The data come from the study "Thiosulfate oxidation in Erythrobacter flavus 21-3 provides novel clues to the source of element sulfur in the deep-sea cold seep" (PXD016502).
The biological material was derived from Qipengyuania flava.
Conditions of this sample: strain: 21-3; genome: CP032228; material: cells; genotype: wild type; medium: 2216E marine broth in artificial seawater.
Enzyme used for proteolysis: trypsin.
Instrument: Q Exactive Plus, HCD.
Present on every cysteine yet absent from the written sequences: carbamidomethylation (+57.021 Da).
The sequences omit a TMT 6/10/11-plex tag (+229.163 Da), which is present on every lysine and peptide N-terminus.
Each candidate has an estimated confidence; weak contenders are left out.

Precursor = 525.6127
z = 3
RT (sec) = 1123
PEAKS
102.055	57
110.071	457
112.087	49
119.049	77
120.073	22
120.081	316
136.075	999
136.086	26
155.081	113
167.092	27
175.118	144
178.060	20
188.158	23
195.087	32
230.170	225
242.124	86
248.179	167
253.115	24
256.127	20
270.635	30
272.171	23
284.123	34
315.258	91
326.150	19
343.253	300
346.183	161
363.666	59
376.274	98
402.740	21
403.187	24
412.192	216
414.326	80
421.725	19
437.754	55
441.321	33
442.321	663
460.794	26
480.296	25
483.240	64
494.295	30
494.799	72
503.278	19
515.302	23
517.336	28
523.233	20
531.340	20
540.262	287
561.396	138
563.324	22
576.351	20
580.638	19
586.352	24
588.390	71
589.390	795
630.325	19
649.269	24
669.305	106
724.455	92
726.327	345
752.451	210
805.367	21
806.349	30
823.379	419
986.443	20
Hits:
  LVFYPGEGHGNR [0.99]
Backbone bonds with an ion: 10 of 11
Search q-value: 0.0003
Measured neutral mass: 1573.816 Da
Order taken from the database: G10-N11
Assignments:
y1: 175.118
y3: 346.183
y4: 483.240
y4(2+): 242.124
y5: 540.262
y5(2+): 270.635
y6: 669.305
y7: 726.327
y7(2+): 363.666
y8: 823.379
y8(2+): 412.192
y9: 986.443
b1: 343.253
b2: 442.321
b3: 589.390
b4: 752.451
y5-17: 523.233
y6-18(2+): 326.150
y8-18: 805.367
y8-17: 806.349
y8-18(2+): 403.187
a1: 315.258
a2: 414.326
a3: 561.396
a4: 724.455
PG internal: 155.081
GH-28 internal: 167.092
GH internal: 195.087
PGE internal: 284.123
imm E: 102.055
imm H: 110.071
imm R-17: 112.087
imm F: 120.081
imm Y: 136.075
whole tag: 230.170